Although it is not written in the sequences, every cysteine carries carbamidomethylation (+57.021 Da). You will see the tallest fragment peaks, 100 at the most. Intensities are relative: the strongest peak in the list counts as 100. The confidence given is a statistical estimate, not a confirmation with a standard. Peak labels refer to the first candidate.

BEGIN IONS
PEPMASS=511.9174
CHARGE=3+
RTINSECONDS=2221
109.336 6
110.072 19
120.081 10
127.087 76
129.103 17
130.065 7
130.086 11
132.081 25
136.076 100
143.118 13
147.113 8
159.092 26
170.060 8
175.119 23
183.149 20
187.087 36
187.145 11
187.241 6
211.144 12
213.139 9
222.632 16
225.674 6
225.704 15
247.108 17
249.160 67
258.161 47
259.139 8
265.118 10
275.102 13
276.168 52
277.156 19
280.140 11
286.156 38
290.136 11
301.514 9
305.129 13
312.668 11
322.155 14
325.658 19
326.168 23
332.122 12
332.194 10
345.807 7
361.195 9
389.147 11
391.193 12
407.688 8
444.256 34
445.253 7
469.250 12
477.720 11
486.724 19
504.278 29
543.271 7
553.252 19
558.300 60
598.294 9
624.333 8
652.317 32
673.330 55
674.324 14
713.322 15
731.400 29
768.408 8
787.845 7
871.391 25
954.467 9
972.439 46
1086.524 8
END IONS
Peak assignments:
* 147.113 = y1 +K
* 332.194 = y3 +GQ
* 469.250 = y4 +H
* 598.294 = y5 +E
* 713.322 = y6 +D
* 407.688 = y7(2+) +T
* 871.391 = y8 +G
* 972.439 = y9 +T
* 486.724 = y9(2+)
* 543.271 = y10(2+) +L
* 286.156 = b2 +VW
* 129.103 = y1-H2O
* 130.086 = y1-NH3
* 477.720 = y9-H2O(2+)
* 258.161 = a2
* 110.072 = immonium H
* 136.076 = immonium Y
* 159.092 = immonium W
Possible identities:
1) VWYLTGTDEHGQK (confidence 0.98)
Mods: none
Elemental formula: C69H100N18O22
Calculated mass: 1532.7260 Da
Mass error: +2.9 ppm
Explained intensity: 31%
Backbone bonds with an ion: 10 of 12
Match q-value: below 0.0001
Residues whose order the peaks leave open: V1-W2, G11-Q12

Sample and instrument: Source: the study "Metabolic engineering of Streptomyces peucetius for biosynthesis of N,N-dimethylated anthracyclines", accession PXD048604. This sample is of Streptomyces peucetius subsp. caesius origin. Proteins were digested with trypsin. The measurements used Q Exactive HF as the mass spectrometer and HCD for fragmentation.